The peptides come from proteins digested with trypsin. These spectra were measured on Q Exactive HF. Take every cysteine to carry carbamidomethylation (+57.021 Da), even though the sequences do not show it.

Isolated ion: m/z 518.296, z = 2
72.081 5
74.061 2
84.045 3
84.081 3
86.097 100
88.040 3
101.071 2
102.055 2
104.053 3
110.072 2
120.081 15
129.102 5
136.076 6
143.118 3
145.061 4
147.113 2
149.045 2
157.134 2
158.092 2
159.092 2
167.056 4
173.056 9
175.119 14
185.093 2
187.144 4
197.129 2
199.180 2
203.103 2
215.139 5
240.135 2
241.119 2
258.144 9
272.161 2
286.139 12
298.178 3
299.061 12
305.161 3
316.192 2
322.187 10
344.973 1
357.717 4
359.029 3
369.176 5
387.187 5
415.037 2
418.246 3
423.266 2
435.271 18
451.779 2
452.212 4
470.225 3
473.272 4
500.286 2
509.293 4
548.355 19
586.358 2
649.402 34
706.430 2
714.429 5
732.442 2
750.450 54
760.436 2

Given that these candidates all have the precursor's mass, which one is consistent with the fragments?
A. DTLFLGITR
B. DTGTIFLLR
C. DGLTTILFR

DGLTTILFR (C).

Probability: 99%
Fragment assignments: 175.119 y1, 322.187 y2, 435.271 y3, 548.355 y4, 649.402 y5, 750.450 y6, 173.056 b2, 286.139 b3, 387.187 b4, 158.092 y1-NH3, 305.161 y2-NH3, 418.246 y3-NH3, 732.442 y6-H2O, 423.266 y7-H2O++, 451.779 y8-H2O++, 369.176 b4-H2O, 470.225 b5-H2O, 88.040 a1, 145.061 a2, 258.144 a3, 509.293 precursor-H2O++, 185.093 int(TT-H2O), 187.144 int(LT-CO), 197.129 int(LT-H2O), 203.103 int(TT), 215.139 int(LT), 272.161 int(GLT), 74.061 imm(T), 86.097 imm(L/I), 120.081 imm(F)